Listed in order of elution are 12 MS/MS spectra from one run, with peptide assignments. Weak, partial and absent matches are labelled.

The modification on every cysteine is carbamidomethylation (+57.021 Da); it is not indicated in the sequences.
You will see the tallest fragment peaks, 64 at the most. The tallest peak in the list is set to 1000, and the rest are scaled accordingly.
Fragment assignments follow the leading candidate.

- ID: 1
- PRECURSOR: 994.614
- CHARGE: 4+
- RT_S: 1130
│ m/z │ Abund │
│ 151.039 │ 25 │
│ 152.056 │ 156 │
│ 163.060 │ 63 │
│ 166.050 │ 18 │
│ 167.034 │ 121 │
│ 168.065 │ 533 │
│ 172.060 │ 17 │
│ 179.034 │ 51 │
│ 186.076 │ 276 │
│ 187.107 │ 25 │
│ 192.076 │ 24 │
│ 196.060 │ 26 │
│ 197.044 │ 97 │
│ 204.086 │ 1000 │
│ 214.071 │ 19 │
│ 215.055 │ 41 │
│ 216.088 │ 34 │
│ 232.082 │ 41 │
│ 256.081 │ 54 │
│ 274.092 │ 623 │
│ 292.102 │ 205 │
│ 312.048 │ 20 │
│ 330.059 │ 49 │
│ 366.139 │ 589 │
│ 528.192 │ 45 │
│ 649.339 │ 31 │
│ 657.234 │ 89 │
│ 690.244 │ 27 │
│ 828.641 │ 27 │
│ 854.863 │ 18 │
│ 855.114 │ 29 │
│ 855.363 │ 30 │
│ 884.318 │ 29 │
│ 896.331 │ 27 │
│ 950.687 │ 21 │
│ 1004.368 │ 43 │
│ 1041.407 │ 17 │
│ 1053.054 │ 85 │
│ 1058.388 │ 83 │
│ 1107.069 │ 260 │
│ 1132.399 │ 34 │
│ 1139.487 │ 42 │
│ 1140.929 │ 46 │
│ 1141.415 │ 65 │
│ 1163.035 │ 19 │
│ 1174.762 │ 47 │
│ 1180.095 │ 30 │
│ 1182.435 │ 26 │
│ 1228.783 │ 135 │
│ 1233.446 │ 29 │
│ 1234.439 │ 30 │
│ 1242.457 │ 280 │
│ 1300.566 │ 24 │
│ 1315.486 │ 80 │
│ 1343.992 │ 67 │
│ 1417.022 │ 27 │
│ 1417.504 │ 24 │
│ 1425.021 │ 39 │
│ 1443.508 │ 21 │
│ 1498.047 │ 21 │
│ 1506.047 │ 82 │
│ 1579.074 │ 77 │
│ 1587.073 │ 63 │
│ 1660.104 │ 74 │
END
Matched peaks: none
ID: none found

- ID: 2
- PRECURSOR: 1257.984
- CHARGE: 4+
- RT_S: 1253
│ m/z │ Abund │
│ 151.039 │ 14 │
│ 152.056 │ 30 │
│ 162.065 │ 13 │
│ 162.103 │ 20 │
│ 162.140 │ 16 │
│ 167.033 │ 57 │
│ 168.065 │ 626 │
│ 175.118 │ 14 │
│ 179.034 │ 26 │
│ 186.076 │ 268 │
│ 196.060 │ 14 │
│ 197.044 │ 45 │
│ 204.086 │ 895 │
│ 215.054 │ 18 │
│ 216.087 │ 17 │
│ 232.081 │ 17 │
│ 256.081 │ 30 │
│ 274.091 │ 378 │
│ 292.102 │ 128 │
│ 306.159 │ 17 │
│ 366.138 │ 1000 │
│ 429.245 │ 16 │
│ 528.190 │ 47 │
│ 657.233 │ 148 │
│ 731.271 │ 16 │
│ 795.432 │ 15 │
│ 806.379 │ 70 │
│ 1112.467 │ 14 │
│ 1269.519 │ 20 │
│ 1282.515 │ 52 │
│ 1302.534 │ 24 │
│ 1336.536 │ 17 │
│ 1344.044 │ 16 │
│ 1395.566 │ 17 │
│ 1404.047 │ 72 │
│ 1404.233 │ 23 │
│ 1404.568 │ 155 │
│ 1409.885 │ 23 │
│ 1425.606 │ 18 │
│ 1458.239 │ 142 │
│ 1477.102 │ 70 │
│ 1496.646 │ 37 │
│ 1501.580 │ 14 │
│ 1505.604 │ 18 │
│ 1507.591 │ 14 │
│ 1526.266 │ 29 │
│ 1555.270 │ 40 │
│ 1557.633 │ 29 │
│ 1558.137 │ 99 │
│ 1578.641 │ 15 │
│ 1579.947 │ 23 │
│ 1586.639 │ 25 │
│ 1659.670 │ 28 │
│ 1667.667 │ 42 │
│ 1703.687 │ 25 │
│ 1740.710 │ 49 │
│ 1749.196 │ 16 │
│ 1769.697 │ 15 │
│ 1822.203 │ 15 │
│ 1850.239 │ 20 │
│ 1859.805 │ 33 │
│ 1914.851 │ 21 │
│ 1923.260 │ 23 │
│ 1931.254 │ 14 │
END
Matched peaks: 175.118 -> y1; 306.159 -> y2; 806.379 -> y7; 1269.519 -> y11; 1425.606 -> y13; 1496.646 -> y14; 168.065 -> ox HexNAc-2H2O; 186.076 -> ox HexNAc-H2O; 204.086 -> ox HexNAc; 274.091 -> ox NeuAc-H2O; 292.102 -> ox NeuAc; 366.138 -> ox HexHexNAc; 528.190 -> ox Hex2HexNAc; 657.233 -> ox HexHexNAcNeuAc; 1302.534 -> Y0^2; 1477.102 -> Y1+Fuc^2; 1505.604 -> Y2^2; 1586.639 -> Y3^2; 1667.667 -> Y4^2
ID: HSN(HexNAc5Hex6Fuc1NeuAc1)CTHQQDAGVTCSDGSNLEMR (0.90)

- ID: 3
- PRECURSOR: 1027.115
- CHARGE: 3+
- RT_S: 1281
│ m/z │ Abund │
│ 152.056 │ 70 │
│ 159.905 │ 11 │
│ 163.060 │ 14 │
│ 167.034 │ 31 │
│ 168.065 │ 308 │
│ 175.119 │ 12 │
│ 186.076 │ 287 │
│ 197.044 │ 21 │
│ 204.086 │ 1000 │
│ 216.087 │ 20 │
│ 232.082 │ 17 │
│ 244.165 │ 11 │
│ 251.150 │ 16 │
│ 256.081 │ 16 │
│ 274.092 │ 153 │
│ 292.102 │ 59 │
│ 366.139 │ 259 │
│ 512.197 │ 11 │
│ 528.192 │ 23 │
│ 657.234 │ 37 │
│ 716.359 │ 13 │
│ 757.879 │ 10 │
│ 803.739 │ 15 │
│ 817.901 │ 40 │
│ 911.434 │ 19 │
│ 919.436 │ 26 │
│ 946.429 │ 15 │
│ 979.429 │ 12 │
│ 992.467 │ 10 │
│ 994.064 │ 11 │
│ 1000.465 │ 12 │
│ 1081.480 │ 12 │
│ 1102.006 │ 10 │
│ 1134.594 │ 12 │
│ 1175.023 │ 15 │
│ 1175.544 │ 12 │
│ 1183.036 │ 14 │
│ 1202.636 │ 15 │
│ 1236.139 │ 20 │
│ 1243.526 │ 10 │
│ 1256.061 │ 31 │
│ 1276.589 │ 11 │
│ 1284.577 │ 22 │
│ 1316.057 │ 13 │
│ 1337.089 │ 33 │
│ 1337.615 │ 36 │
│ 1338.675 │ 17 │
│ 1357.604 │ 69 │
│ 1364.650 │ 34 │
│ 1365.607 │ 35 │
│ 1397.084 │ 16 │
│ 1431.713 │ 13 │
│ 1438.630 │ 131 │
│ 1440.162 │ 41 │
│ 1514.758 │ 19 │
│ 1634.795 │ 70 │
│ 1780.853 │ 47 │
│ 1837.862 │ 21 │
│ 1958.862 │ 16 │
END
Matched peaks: 175.119 -> y1; 251.150 -> b2; 168.065 -> ox HexNAc-2H2O; 186.076 -> ox HexNAc-H2O; 204.086 -> ox HexNAc; 366.139 -> ox HexHexNAc; 512.197 -> ox HexHexNAcFuc; 528.192 -> ox Hex2HexNAc; 716.359 -> Y0^2; 817.901 -> Y1^2; 919.436 -> Y2^2; 992.467 -> Y2+Fuc^2; 1000.465 -> Y3^2; 1081.480 -> Y4^2; 1431.713 -> Y0; 1634.795 -> Y1; 1780.853 -> Y1+Fuc; 1837.862 -> Y2
ID: IHQNITYQVCR plus an N-glycan near 1648 Da; its composition is open (0.90)

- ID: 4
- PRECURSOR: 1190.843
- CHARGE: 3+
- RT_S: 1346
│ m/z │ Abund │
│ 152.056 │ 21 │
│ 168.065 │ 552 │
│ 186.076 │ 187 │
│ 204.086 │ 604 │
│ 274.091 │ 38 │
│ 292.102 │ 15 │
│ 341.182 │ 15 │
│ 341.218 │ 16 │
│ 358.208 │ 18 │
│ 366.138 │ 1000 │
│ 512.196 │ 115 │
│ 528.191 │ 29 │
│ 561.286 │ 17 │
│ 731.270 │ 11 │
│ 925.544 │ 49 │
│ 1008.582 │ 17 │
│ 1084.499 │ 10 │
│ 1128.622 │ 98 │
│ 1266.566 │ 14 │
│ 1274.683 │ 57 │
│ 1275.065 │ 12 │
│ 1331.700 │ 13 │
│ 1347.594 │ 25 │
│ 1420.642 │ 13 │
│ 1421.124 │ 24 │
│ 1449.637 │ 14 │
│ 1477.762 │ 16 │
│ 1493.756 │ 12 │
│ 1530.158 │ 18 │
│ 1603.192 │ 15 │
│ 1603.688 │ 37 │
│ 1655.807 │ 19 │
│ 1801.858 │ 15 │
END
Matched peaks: 358.208 -> y3; 341.218 -> b3; 341.182 -> y3-NH3; 168.065 -> ox HexNAc-2H2O; 186.076 -> ox HexNAc-H2O; 204.086 -> ox HexNAc; 366.138 -> ox HexHexNAc; 512.196 -> ox HexHexNAcFuc; 528.191 -> ox Hex2HexNAc; 925.544 -> Y0; 1128.622 -> Y1; 1274.683 -> Y1+Fuc; 1331.700 -> Y2; 1477.762 -> Y2+Fuc; 1493.756 -> Y3; 1655.807 -> Y4
ID: LLNINPNK plus an N-glycan near 2645 Da; its composition is open (0.90)

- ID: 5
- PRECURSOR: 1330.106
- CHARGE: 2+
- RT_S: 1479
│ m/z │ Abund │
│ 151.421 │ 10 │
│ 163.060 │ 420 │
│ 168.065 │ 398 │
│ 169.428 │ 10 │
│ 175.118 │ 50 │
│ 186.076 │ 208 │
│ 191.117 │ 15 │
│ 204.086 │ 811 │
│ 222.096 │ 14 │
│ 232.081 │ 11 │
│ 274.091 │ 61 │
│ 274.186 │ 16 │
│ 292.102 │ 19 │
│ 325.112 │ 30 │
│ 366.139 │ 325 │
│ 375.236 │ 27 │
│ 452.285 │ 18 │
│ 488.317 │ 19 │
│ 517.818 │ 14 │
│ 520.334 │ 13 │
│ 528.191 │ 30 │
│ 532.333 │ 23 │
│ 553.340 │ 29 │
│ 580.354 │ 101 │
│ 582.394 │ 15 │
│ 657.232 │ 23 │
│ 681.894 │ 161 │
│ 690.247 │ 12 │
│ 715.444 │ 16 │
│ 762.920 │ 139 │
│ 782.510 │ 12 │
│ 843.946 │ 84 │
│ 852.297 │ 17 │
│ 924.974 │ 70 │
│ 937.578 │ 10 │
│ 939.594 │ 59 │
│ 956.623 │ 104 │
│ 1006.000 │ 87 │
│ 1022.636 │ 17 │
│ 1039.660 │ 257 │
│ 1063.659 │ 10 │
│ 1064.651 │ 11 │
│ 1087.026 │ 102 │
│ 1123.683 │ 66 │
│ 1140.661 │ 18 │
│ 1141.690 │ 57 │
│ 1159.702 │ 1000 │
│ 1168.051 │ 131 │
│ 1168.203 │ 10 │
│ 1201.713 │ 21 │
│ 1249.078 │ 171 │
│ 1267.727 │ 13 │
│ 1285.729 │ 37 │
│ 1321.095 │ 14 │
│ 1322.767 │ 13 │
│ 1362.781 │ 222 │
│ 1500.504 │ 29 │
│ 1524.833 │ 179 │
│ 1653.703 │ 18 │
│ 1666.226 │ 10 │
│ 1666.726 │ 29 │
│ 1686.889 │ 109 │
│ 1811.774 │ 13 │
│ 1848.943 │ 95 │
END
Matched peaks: 175.118 -> y1; 274.186 -> y2; 375.236 -> y3; 488.317 -> y4; 715.444 -> y6; 582.394 -> b5; 782.510 -> b7; 452.285 -> b4-NH3; 168.065 -> ox HexNAc-2H2O; 186.076 -> ox HexNAc-H2O; 204.086 -> ox HexNAc; 366.139 -> ox HexHexNAc; 528.191 -> ox Hex2HexNAc; 580.354 -> Y1^2; 681.894 -> Y2^2; 762.920 -> Y3^2; 843.946 -> Y4^2; 924.974 -> Y5^2; 956.623 -> Y0; 1159.702 -> Y1; 1362.781 -> Y2; 1524.833 -> Y3; 1686.889 -> Y4; 1848.943 -> Y5
ID: KLLN(HexNAc2Hex8)LTVR (0.90)

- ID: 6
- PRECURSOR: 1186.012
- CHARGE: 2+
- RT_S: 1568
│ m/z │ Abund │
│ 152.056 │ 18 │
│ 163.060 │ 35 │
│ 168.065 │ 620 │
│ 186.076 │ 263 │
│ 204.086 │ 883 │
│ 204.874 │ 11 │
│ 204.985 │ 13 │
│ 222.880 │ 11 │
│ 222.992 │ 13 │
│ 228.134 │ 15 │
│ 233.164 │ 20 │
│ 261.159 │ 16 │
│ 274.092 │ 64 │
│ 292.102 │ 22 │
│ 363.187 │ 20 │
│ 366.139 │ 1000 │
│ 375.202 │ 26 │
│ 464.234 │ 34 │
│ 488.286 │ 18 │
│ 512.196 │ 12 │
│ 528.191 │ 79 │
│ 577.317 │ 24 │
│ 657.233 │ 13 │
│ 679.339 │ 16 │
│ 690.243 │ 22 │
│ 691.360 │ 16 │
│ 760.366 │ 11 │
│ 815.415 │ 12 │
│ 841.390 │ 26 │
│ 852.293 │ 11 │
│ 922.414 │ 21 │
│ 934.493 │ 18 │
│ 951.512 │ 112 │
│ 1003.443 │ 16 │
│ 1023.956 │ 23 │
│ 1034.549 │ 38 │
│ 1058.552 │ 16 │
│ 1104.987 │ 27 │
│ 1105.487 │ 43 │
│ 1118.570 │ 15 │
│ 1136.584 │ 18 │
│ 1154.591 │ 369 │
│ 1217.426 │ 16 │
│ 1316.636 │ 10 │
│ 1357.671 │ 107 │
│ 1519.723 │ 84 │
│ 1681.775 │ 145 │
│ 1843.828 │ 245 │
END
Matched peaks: 363.187 -> y3; 464.234 -> y4; 577.317 -> y5; 691.360 -> y6; 261.159 -> b2; 375.202 -> b3; 488.286 -> b4; 233.164 -> a2; 168.065 -> ox HexNAc-2H2O; 186.076 -> ox HexNAc-H2O; 204.086 -> ox HexNAc; 366.139 -> ox HexHexNAc; 528.191 -> ox Hex2HexNAc; 679.339 -> Y2^2; 760.366 -> Y3^2; 841.390 -> Y4^2; 922.414 -> Y5^2; 951.512 -> Y0; 1154.591 -> Y1; 1357.671 -> Y2; 1519.723 -> Y3; 1681.775 -> Y4; 1843.828 -> Y5; 228.134 -> internal LN
ID: FLNLTSEK with an N-glycan of about 1420 Da, composition not settled (0.90)

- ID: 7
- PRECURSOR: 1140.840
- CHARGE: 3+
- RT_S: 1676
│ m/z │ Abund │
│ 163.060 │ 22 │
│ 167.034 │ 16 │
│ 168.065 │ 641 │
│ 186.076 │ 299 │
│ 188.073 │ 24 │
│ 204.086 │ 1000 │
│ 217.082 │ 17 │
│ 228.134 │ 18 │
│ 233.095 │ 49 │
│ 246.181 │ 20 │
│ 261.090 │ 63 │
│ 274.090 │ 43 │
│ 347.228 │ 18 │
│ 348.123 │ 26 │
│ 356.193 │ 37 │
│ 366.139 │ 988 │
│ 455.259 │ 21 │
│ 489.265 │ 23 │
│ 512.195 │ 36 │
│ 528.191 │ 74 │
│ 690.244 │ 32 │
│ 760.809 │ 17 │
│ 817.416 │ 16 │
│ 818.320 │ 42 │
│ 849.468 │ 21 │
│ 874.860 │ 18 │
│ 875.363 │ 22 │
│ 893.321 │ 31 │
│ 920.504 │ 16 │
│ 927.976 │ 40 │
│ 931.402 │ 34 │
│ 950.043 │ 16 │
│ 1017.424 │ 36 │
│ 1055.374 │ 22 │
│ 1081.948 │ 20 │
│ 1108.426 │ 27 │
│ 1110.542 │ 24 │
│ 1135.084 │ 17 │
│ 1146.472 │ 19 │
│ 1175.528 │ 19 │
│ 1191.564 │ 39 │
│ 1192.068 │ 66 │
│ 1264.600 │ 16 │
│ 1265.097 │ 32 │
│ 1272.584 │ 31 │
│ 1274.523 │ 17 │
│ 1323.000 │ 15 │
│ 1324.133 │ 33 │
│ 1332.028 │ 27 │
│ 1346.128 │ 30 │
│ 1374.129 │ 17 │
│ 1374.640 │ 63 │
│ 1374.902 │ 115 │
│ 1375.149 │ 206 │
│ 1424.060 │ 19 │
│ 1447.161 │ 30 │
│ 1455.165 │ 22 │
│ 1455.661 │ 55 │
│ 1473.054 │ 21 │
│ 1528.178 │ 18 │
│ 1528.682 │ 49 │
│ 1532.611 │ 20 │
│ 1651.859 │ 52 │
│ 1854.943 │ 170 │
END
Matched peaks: 246.181 -> y2; 347.228 -> y3; 849.468 -> y8; 920.504 -> y9; 228.134 -> b2; 356.193 -> b3; 455.259 -> b4; 1175.528 -> b11-NH3; 168.065 -> ox HexNAc-2H2O; 186.076 -> ox HexNAc-H2O; 204.086 -> ox HexNAc; 366.139 -> ox HexHexNAc; 512.195 -> ox HexHexNAcFuc; 528.191 -> ox Hex2HexNAc; 927.976 -> Y1^2; 1110.542 -> Y3^2; 1191.564 -> Y4^2; 1272.584 -> Y5^2; 1651.859 -> Y0; 1854.943 -> Y1; 1192.068 -> Y4^2 M+1
ID: NLQVYNATSNSLTVK, glycosylated (about 1769 Da of glycan, composition uncertain) (0.90)

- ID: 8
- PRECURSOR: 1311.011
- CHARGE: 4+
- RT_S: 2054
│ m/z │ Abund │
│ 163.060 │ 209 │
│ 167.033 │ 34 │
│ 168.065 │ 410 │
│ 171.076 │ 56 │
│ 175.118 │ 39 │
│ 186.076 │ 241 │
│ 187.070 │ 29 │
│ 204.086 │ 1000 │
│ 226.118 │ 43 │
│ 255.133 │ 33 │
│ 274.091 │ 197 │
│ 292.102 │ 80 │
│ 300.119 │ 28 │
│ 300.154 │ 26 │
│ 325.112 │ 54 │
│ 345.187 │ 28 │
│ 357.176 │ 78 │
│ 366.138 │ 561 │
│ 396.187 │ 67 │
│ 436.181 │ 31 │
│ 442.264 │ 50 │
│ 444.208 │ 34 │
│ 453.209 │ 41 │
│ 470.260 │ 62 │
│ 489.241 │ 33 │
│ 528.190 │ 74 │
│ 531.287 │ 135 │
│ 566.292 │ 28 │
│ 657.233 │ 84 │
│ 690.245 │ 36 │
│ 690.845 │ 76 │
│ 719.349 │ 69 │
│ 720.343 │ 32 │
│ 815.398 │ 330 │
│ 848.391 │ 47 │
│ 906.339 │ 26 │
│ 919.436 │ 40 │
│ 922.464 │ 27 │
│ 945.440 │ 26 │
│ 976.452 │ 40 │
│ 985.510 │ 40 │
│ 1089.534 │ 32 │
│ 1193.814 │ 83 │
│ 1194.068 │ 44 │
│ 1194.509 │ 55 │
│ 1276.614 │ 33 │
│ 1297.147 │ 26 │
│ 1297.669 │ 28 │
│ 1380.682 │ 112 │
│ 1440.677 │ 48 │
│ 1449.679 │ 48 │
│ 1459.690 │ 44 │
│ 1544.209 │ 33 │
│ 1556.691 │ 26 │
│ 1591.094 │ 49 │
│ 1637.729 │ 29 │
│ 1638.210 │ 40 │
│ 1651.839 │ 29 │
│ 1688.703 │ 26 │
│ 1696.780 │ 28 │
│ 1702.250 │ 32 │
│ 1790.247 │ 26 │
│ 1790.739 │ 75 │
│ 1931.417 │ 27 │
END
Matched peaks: 175.118 -> y1; 531.287 -> y5; 719.349 -> y7; 848.391 -> y8; 976.452 -> y9; 1089.534 -> y10; 906.339 -> b8; 168.065 -> ox HexNAc-2H2O; 186.076 -> ox HexNAc-H2O; 204.086 -> ox HexNAc; 366.138 -> ox HexHexNAc; 528.190 -> ox Hex2HexNAc; 1193.814 -> Y1^3; 1688.703 -> Y0^2; 1790.247 -> Y1^2; 187.070 -> internal GE; 226.118 -> internal AGP; 357.176 -> internal PTSA; 1790.739 -> Y1^2 M+1
ID: SCGECIQAGPNCGWCTNSTFLQEGMPTSAR carrying about 1865 Da of N-glycan of unsettled composition (0.90)

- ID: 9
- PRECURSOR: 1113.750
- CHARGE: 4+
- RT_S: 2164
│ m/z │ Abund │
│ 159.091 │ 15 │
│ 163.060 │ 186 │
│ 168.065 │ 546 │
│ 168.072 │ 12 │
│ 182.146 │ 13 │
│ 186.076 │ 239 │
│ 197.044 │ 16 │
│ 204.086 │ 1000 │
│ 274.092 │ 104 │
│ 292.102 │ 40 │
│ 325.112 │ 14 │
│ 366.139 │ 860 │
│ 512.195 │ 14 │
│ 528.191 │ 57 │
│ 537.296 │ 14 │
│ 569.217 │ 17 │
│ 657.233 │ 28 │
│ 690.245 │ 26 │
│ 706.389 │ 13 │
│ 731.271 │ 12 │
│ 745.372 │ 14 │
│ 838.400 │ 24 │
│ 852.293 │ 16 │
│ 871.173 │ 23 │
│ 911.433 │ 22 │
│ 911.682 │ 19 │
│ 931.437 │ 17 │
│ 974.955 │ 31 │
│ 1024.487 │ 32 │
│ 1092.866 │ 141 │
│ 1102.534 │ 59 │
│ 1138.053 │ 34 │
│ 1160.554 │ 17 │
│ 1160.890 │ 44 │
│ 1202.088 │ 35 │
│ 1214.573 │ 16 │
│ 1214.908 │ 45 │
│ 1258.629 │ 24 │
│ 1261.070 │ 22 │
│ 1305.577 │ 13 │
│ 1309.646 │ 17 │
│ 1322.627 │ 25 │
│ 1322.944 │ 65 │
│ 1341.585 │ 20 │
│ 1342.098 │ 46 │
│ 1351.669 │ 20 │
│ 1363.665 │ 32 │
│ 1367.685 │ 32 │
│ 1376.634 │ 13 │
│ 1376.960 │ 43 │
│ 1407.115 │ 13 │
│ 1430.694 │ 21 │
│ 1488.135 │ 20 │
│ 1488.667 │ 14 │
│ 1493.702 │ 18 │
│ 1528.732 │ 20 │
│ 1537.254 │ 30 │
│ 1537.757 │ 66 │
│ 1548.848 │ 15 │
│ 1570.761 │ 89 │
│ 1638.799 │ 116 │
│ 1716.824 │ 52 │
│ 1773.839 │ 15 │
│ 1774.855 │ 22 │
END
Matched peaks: 706.389 -> y6; 537.296 -> y9^2; 745.372 -> y13^2; 838.400 -> y15^2; 931.437 -> y16^2; 974.955 -> y17^2; 1024.487 -> y18^2; 1102.534 -> y20^2; 1138.053 -> y21^2; 1202.088 -> y22^2; 1258.629 -> y23^2; 1351.669 -> y24^2; 1430.694 -> y26^2; 1309.646 -> b25-NH3^2; 168.065 -> ox HexNAc-2H2O; 186.076 -> ox HexNAc-H2O; 204.086 -> ox HexNAc; 366.139 -> ox HexHexNAc; 528.191 -> ox Hex2HexNAc; 1092.866 -> Y1^3; 1160.554 -> Y2^3; 1214.573 -> Y3^3; 1322.627 -> Y5^3; 1537.254 -> Y0^2; 1638.799 -> Y1^2; 159.091 -> immonium W; 1160.890 -> Y2^3 M+1; 1214.908 -> Y3^3 M+1; 1537.757 -> Y0^2 M+1
ID: VNGTWLQAGVVSWGEGCAQPNRPGIYTR plus an N-glycan near 1378 Da; its composition is open (0.90)

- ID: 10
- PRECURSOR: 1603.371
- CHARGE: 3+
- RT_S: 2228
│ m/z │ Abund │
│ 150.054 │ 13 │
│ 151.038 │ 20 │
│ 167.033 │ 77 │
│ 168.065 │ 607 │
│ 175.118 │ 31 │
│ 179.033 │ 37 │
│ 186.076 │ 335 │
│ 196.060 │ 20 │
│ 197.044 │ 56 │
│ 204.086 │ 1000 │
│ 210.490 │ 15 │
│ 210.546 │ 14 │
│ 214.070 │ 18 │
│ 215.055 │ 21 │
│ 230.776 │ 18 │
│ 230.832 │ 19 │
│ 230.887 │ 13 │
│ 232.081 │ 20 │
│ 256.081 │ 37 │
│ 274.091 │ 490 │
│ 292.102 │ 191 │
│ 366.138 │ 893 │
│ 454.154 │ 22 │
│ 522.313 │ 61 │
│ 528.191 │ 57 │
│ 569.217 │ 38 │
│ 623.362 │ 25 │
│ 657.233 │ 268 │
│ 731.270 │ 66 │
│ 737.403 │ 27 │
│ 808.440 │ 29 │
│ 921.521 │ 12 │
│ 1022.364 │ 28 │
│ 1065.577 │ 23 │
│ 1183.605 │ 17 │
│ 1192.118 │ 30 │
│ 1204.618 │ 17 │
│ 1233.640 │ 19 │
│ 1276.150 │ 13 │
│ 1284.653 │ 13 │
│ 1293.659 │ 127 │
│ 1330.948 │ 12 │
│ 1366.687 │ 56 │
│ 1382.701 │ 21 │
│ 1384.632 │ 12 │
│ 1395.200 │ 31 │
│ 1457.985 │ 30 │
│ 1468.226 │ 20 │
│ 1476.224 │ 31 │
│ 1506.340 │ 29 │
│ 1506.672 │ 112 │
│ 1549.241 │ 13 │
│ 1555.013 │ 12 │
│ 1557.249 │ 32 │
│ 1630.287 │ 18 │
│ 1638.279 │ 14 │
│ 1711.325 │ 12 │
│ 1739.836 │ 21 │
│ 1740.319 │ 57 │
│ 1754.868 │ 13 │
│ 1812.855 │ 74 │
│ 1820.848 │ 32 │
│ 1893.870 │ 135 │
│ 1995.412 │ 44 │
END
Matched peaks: 175.118 -> y1; 522.313 -> y4; 623.362 -> y5; 737.403 -> y6; 808.440 -> y7; 921.521 -> y8; 1065.577 -> y10; 1204.618 -> b12; 168.065 -> ox HexNAc-2H2O; 186.076 -> ox HexNAc-H2O; 204.086 -> ox HexNAc; 274.091 -> ox NeuAc-H2O; 292.102 -> ox NeuAc; 366.138 -> ox HexHexNAc; 528.191 -> ox Hex2HexNAc; 657.233 -> ox HexHexNAcNeuAc; 1192.118 -> Y0^2; 1293.659 -> Y1^2; 1366.687 -> Y1+Fuc^2; 1395.200 -> Y2^2; 1468.226 -> Y2+Fuc^2; 1476.224 -> Y3^2; 1557.249 -> Y4^2; 1638.279 -> Y5^2
ID: LGLSFNSISAVDN(HexNAc5Hex6Fuc1NeuAc1)GSLANTPHLR (0.90)

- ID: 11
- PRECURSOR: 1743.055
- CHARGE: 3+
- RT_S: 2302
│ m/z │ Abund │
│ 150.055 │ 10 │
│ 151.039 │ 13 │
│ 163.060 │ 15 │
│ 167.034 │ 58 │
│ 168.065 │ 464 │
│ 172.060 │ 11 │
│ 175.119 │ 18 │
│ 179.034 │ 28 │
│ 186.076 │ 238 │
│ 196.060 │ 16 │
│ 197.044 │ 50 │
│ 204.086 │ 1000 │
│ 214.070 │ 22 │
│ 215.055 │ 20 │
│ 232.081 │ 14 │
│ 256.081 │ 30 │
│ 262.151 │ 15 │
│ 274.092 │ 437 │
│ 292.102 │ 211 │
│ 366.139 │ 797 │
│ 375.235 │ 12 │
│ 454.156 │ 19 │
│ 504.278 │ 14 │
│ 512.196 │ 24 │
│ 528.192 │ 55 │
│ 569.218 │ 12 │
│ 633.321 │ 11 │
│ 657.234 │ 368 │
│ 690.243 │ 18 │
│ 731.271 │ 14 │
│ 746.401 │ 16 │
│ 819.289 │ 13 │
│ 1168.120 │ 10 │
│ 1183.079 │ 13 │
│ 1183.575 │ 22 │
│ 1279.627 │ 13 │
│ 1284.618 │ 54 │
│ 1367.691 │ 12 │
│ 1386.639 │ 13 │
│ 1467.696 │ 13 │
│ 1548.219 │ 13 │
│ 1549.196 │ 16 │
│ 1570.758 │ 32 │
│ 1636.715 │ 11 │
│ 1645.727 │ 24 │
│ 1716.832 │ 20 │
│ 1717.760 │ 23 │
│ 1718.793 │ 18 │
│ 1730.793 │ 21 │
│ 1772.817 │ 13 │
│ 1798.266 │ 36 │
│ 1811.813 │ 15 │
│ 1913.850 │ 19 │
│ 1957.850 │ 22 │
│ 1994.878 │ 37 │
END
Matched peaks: 175.119 -> y1; 262.151 -> y2; 375.235 -> y3; 504.278 -> y4; 633.321 -> y5; 746.401 -> y6; 1279.627 -> y11; 168.065 -> ox HexNAc-2H2O; 186.076 -> ox HexNAc-H2O; 204.086 -> ox HexNAc; 274.092 -> ox NeuAc-H2O; 292.102 -> ox NeuAc; 366.139 -> ox HexHexNAc; 512.196 -> ox HexHexNAcFuc; 528.192 -> ox Hex2HexNAc; 657.234 -> ox HexHexNAcNeuAc; 1183.079 -> Y0^2; 1284.618 -> Y1^2; 1548.219 -> Y4^2; 1183.575 -> Y0^2 M+1
ID: AALAAFNAQNNGSNFQLEEISR, glycosylated (about 2862 Da of glycan, composition uncertain) (0.90)

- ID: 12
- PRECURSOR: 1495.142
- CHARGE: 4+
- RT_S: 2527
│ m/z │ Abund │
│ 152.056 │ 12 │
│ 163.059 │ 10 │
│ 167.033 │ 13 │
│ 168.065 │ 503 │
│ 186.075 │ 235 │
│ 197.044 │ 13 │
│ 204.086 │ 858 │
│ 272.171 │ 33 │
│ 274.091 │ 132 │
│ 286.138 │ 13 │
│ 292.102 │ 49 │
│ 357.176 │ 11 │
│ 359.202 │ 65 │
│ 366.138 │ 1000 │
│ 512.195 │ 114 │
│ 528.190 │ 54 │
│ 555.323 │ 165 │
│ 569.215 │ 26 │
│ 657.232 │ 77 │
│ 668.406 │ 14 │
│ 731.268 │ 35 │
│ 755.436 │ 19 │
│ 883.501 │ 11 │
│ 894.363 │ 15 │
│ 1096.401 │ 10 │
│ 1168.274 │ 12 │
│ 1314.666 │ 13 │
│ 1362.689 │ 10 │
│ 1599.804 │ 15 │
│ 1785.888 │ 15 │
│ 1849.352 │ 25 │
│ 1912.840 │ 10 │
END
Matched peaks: none
ID: unidentified

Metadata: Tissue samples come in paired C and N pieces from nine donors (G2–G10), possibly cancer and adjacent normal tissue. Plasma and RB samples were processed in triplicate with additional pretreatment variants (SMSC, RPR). For digestion, trypsin was used. Spectra were acquired by HCD fragmentation.